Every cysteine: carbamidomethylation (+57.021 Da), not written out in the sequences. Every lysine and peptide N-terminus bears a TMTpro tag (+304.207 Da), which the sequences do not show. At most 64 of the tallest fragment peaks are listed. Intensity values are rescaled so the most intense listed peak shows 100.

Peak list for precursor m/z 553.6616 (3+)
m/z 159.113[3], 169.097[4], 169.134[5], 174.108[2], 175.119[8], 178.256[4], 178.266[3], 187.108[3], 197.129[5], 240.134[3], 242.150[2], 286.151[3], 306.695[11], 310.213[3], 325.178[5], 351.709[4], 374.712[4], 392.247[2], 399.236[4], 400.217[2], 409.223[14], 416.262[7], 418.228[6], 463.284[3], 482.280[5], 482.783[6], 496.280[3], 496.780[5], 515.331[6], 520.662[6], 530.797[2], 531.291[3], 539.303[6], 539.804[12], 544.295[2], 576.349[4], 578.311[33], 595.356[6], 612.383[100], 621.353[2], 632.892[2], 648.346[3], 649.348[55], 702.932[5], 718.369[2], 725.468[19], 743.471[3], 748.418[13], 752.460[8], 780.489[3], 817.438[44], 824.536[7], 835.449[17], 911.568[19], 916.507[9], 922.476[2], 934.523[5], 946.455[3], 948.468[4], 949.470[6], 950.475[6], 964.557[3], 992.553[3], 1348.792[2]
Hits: {"SADAVSVIPVLQR": "90%"}
Chemical formula: C67[13C]7H128N18[15N]2O22 | Calculated monoisotopic mass: 1657.9688 Da | Precursor error: -3.5 ppm | Explained intensity: 72% | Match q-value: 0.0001 | Residues the ladder does not order: L11-Q12
Marked peaks: 159.11 int VS-CO, 169.10 int VS-H2O, 169.13 int PV-CO, 175.12 y1, 187.11 int VS, 197.13 int PV, 242.15 int LQ, 286.15 y2-NH3, 306.70 y5++, 310.21 int VIP, 392.25 b1, 399.24 y3-NH3, 416.26 y3, 463.28 b2, 515.33 y4, 578.31 b3, 595.36 y5-NH3, 612.38 y5, 621.35 a4, 649.35 b4, 725.47 y6, 748.42 b5, 817.44 b6-H2O, 824.54 y7, 835.45 b6, 911.57 y8, 916.51 b7-H2O, 934.52 b7

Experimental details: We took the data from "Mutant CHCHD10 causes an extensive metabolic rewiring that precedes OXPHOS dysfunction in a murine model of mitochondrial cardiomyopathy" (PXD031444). Sample source (organism): Mus musculus. The sample: material: heart. Proteins were subjected to digestion with trypsin. The peptide ions were fragmented by HCD; the mass spectrometer was Orbitrap Fusion Lumos.